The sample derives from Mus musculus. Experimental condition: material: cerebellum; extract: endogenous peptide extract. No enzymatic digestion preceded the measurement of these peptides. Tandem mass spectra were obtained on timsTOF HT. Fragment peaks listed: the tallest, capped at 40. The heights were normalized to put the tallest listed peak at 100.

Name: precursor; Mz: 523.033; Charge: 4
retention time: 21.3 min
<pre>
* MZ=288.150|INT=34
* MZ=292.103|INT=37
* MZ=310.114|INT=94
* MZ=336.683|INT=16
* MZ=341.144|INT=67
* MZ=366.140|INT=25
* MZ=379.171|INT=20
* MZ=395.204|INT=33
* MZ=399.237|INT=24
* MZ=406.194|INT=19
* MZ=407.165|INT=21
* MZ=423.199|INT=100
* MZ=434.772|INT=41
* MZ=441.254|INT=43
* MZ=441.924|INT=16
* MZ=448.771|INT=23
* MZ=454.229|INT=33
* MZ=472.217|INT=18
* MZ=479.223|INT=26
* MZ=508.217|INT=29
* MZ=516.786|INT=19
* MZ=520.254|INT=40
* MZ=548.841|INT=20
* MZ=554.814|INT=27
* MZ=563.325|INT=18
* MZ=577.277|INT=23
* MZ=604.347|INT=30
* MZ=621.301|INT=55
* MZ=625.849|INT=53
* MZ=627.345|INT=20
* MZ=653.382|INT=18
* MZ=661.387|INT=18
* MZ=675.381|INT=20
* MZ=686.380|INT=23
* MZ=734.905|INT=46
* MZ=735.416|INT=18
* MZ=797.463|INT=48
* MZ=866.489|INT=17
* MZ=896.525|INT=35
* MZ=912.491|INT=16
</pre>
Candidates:
* GDHIPTPQDLPQRKSSLVT	0.90
PTMs: none | Chemical formula: C90H149N27O30 | Protein's organism: Mus musculus | Order not shown by the fragments: G1-H3, Q8-T19
Peak assignments: 423.199 (b4); 310.114 (b3); 341.144 (int PQD); 621.301 (b6); 734.905 (y13++); 520.254 (b5); 292.103 (b3-H2O); 395.204 (a4); 454.229 (int PQDL); 577.277 (b11-H2O++); 686.380 (y12++); 472.217 (b9-H2O++)